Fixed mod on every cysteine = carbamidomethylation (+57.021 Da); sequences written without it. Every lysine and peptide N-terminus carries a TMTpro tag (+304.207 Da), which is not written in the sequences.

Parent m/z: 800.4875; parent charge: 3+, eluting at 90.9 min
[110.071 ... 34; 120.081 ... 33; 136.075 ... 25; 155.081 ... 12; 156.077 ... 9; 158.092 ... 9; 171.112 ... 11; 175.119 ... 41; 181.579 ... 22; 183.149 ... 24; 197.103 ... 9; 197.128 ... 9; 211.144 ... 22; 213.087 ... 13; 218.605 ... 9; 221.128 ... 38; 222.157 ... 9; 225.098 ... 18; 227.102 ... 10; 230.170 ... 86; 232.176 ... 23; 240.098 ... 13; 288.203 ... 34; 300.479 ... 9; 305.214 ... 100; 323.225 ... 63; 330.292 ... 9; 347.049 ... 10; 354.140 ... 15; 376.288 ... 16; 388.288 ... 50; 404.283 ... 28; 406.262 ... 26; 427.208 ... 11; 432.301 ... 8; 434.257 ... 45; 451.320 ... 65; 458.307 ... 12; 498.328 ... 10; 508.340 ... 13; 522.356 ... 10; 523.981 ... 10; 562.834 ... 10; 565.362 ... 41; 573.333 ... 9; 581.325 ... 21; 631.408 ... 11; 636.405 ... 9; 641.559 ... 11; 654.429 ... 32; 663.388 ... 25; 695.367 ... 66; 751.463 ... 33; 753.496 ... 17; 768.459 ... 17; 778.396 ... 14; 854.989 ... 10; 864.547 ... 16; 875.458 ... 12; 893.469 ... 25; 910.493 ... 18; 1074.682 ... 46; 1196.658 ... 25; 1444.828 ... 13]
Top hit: EFNPTKPLLSVNK
Certainty: almost certain, 99%
PTMs: only the fixed ones
Chemical formula: C92[13C]21H186N20[15N]6O29
Theoretical neutral mass: 2398.4406 Da
Error: +0.0 ppm
Explained intensity: 39%
Cleavages seen: 9 of 12
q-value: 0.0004
Source protein: Ataxin-2-like protein (Atxn2l, Q7TQH0)
Organism: Mus musculus
Neutral mass: 2398.441 Da
Assigned peaks:
120.081	F immonium
305.214	cleaved tag
406.262	a1
434.257	b1
451.320	y1
565.362	y2
581.325	b2
631.408	internal PTK
663.388	b6 2+
695.367	b3
751.463	y4
768.459	b8 2+
864.547	y5
875.458	b5-H2O
893.469	b5
1074.682	y7

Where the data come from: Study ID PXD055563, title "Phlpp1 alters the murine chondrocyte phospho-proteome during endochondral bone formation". Derived from Mus musculus. Experimental condition: material: chondrocytes; extract: total protein (unenriched); fraction: 07. Proteins were digested with trypsin. The mass spectrometer was Orbitrap Fusion Lumos.